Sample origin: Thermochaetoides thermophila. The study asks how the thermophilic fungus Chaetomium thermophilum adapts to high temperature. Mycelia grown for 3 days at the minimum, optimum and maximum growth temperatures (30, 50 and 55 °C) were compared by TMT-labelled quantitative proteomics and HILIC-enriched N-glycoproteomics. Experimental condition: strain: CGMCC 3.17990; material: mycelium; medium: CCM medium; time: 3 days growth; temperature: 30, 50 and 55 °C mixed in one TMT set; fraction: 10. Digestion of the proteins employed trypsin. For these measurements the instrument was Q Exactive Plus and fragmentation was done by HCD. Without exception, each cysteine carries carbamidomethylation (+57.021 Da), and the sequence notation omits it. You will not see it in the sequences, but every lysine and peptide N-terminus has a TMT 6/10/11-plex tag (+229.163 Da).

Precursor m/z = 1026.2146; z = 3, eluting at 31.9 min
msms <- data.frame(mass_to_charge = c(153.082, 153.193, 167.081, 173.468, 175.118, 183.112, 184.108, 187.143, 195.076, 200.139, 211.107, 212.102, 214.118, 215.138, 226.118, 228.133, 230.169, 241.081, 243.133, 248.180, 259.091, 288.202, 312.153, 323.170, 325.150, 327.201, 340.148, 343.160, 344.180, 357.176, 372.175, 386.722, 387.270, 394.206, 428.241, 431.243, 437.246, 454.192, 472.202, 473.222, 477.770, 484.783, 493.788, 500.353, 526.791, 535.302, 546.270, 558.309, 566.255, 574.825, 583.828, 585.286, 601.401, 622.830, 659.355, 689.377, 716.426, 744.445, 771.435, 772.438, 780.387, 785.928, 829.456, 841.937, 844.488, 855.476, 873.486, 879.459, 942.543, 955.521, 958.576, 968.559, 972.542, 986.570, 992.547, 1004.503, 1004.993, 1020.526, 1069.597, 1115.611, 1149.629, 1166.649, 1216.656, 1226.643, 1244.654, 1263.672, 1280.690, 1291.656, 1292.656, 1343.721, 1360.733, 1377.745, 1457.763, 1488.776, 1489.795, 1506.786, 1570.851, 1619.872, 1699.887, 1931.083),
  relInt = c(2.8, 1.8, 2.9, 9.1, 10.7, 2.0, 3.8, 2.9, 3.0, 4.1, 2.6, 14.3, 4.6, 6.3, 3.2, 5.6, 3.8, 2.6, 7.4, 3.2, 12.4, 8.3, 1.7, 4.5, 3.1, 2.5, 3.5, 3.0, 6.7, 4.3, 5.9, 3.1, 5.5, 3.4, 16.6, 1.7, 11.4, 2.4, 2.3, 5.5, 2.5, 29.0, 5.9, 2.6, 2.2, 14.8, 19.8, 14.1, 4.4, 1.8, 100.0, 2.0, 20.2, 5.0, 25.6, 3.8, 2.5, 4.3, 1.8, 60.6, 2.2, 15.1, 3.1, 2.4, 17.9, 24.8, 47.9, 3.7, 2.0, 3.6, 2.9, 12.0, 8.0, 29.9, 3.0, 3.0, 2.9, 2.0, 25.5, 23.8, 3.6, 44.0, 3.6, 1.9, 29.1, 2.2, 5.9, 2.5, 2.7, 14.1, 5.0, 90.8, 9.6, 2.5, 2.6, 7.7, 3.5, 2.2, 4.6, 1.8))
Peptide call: SNDLITIEEVNLEPNPPQAGDTLVIR
Estimated probability: 99%
Modified residues: only the fixed ones
Calculated mass: 3075.6291 Da
Mass error: -2.3 ppm
Backbone bonds with an ion: 23 of 25
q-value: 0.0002
From protein: Phosphatidylglycerol/phosphatidylinositol transfer protein (CTHT_0030370, G0S3R7)
Position in protein: 42-67
Protein's organism: Chaetomium thermophilum
Stretches of unproven order: S1-N2, A19-G20
Ions assigned:
175.118,y1
184.108,internal PN-CO
187.143,internal IT-CO
200.139,internal NL-CO
212.102,internal PN
214.118,internal VN
215.138,internal IT
226.118,internal PQ
228.133,internal NL
230.169,tag ion
241.081,internal EE-H2O
243.133,internal IE
259.091,internal EE
288.202,y2
323.170,internal PPQ
327.201,internal VNL
343.160,internal NDL
344.180,internal TIE
357.176,internal NLE
372.175,internal IEE
387.270,y3
394.206,internal PPQA
431.243,b2
472.202,internal EEVN
473.222,internal TIEE
477.770,y9-H2O(2+)
500.353,y4
526.791,y10-NH3(2+)
535.302,y10(2+)
546.270,b3
566.255,internal PPQAGD
574.825,y11-H2O(2+)
583.828,y11(2+)
601.401,y5
659.355,b4
689.377,y13(2+)
716.426,y6
744.445,a5
772.438,b5
844.488,y8
855.476,b6-H2O
873.486,b6
955.521,y9-NH3
958.576,a7
968.559,b7-H2O
972.542,y9
986.570,b7
1069.597,y10
1115.611,b8
1149.629,y11-NH3
1166.649,y11
1216.656,a9
1226.643,b9-H2O
1244.654,b9
1263.672,y12-NH3
1280.690,y12
1343.721,b10
1377.745,y13
1457.763,b11
1488.776,y14-H2O
1506.786,y14
1570.851,b12
1619.872,y15
1699.887,b13